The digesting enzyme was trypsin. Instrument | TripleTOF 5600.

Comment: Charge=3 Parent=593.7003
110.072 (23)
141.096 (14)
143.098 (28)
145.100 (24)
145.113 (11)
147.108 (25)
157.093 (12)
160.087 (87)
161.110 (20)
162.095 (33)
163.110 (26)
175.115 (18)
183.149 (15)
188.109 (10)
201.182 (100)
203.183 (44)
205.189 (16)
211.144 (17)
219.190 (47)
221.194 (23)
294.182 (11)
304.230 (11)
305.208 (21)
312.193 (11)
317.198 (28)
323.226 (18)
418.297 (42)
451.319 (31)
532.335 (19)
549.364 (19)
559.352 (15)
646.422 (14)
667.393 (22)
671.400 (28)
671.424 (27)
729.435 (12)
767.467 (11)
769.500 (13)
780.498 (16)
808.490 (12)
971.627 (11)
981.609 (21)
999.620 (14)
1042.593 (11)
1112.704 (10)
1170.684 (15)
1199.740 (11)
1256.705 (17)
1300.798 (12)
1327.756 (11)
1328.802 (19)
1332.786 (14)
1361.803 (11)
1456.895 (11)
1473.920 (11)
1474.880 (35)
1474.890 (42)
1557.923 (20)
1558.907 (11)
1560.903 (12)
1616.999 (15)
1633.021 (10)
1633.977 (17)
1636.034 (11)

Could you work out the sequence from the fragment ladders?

At charge 3+, a precursor m/z of 593.7003 gives a neutral mass of 1778.079 Da.

y ladder, read from the C-terminal end, beginning with water plus a proton (19.018):
y1 451.319: +432.301 = K(+304.21)
y3 667.393: +216.074 = a gap consistent with D + T, or E + S
y ion 1361.803: +694.410 = a gap, not read here
From the end of the y ladder to the whole peptide (MH+): 417.28 = L/I with the terminal +304.21

b ions: N-terminus first, starting mass one proton (1.007):
b1 418.297: +417.290 = L/I with the terminal +304.21
b2 532.335: +114.038 = N
b ion 999.620: +467.285 = a gap, not read here
b ion 1112.704: +113.084 = L/I
b ion 1199.740: +87.036 = S
b ion 1328.802: +129.062 = E
Step from the final b ion to the whole peptide (MH+ - H2O): 432.27 = K(+304.21)

Sequence with mass gaps: (itraq8)-LN[467.285]LSEK(itraq8). Any L could be I.

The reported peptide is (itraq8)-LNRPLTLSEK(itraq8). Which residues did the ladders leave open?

467.285 = RPLT (calculated 467.286)
Peptide mass: 1778.088 Da (calculated).

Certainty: 0.99
Fragment annotation: b1 (418.297), y1 (451.319), b2 (532.335), y3 (667.393), b3-NH3 (671.424), a6 (971.627), b6-H2O (981.609), b6 (999.620), b7 (1112.704), b8 (1199.740), b9 (1328.802), y9 (1361.803)